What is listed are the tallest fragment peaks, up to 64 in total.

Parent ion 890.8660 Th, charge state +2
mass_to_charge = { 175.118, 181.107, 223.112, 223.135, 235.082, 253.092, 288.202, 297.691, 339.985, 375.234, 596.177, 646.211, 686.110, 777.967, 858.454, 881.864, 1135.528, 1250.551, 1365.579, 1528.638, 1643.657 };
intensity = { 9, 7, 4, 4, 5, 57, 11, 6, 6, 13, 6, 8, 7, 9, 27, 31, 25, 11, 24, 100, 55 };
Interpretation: HDYDDSSEEQSAEIR (almost certain, 99%)
Formula: C71H105N21O33
Theoretical neutral mass: 1779.7184 Da
Mass error: -0.5 ppm
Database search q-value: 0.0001
Protein's organism: Homo sapiens
Fragment matches:
175.118  y1
288.202  y2
1135.528  y10
1250.551  y11
1365.579  y12
1528.638  y13
1643.657  y14
253.092  b2
646.211  b5
235.082  b2-H2O
881.864  precursor-H2O++

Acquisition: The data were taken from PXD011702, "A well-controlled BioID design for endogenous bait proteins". Organism of origin: Homo sapiens. The sample: strain: HCT116; material: cells; treatment: doxorubicin and biotin; dose: doxorubicin 1 µM; biotin 50 µM; time: 24 h; medium: McCoy's 5A with dialyzed FBS; extract: streptavidin enrichment of biotinylated proteins. Cleavage enzyme: trypsin. Acquired on Q Exactive. Where isotope peaks gave a fragment's charge, it was converted to its singly charged m/z.